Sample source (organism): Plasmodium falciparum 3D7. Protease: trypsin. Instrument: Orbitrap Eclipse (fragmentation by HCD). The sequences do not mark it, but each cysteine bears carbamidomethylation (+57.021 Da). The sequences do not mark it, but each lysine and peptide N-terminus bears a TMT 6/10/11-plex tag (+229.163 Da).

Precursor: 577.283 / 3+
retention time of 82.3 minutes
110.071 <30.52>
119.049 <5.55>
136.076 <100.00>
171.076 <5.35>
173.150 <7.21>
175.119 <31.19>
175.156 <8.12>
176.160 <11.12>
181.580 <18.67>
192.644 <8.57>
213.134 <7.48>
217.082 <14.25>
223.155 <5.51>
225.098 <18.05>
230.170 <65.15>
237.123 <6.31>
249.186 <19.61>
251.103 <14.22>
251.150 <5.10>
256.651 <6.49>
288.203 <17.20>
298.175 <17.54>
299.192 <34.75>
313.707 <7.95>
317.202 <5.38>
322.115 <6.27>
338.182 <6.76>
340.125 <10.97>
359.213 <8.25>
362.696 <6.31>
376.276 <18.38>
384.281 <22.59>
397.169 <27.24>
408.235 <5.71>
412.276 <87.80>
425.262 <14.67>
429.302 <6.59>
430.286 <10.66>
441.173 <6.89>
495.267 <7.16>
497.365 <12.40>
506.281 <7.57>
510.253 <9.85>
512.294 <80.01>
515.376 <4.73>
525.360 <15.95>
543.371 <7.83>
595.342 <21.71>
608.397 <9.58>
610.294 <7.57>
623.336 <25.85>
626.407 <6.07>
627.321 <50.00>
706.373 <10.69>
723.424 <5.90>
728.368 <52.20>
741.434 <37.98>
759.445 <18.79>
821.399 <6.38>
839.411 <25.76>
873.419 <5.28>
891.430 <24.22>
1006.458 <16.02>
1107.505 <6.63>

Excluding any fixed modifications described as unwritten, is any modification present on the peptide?
Reportable modification: yes; phosphorylation on S1.

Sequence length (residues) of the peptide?
Residues: 12.

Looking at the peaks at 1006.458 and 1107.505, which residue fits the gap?
The gap equals 101.047 and corresponds to threonine (T), which has a residue mass of 101.048.

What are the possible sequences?
S[Phospho]LITDYTDSHIR - 99%

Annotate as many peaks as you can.
H immonium 110.07
Y immonium 136.08
y(1) 175.12
y(3)²⁺ 213.13
internal TD 217.08
internal HI-CO 223.16
internal SH 225.10
tag ion 230.17
internal HI 251.15
y(4)²⁺ 256.65
y(2) 288.20
internal DSH-H2O 322.12
internal SHI 338.18
internal DSH 340.13
b(1) 397.17
y(3)-NH3 408.24
b(2)-H3PO4 412.28
y(3) 425.26
internal TDSH 441.17
y(4)-NH3 495.27
b(2) 510.25
y(4) 512.29
b(3)-H3PO4 525.36
a(3) 595.34
y(5)-NH3 610.29
b(3) 623.34
b(4)-H3PO4 626.41
y(5) 627.32
b(4)-H2O 706.37
y(6) 728.37
b(5)-H3PO4 741.43
b(5)-H2O 821.40
b(5) 839.41
y(7)-H2O 873.42
y(7) 891.43
y(8) 1006.46
y(9) 1107.51

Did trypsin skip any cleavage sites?
No.

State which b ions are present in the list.
b1, b2, b3 and b5.

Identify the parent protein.
Sas10 domain-containing protein, putative (PF3D7_1358100, A0A5K1K911), residues 439 to 450.

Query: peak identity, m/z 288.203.
Identity of m/z 288.203: y(2) - the last 2 residues (IR), charge 1+.